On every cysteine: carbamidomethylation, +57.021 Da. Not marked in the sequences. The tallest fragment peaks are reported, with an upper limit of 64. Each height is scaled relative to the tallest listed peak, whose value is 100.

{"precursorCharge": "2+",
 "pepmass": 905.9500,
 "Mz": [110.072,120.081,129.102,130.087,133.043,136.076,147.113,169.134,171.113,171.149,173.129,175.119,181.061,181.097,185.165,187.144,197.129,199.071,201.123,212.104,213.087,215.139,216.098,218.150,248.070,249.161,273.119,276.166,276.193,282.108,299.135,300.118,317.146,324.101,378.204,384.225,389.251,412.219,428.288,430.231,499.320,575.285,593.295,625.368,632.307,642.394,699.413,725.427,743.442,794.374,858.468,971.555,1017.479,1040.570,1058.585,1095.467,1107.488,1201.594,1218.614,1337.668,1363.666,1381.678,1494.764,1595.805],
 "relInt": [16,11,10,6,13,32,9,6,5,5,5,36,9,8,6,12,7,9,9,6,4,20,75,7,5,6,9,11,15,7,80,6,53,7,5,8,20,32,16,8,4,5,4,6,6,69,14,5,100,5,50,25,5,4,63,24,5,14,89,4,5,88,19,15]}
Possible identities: {"SQTLYCSIDTPGVITR": "99%"}
Formula: C77H127N21O27S
Theoretical neutral mass: 1809.8931 Da
Precursor error: -4.2 ppm
Intensity explained: 81%
Cleavages seen: 12 of 15
Source protein: Paired amphipathic helix protein Sin3b (LOC118279619, A0A9R0E3A9)
Residues: 192-207
Organism: Spodoptera frugiperda
Observed mass: 1809.885 Da
Fragment annotation: 743.442 = y7 | 1218.614 = y11 | 1381.678 = y12 | 299.135 = b3-H2O | 216.098 = b2 | 642.394 = y6 | 1058.585 = y10 | 317.146 = b3 | 858.468 = y8 | 175.119 = y1 | 412.219 = b4-H2O | 136.076 = imm Y | 971.555 = y9 | 215.139 = int TL | 389.251 = y3 | 1494.764 = y13 | 1595.805 = y14 | 1201.594 = y11-NH3 | 133.043 = imm C(cam) | 187.144 = int TL-CO | 276.166 = y2 | 201.123 = int SI | 199.071 = b2-NH3 | 430.231 = b4 | 324.101 = int YC | 197.129 = int TL-H2O | 300.118 = b3-NH3 | 625.368 = y6-NH3 | 725.427 = y7-H2O | 173.129 = int SI-CO | 575.285 = b5-H2O | 378.204 = int TLY | 248.070 = int CS | 1363.666 = y12-H2O | 1040.570 = y10-H2O | 593.295 = b5

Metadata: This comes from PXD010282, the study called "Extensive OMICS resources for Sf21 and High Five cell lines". Species listed for the study: Spodoptera frugiperda and Trichoplusia ni. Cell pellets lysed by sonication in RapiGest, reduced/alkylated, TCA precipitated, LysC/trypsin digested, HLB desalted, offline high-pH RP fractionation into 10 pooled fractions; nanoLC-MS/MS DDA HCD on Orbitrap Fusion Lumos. Conditions of this sample: strain: Sf21; material: cells; extract: tryptic peptides, high pH reversed-phase prefractionated; method: MaxQuant Andromeda peak list, HCD FTMS. Digestion protease: trypsin. Processing: isotope clusters collapsed and converted to charge 1; other peaks left as measured.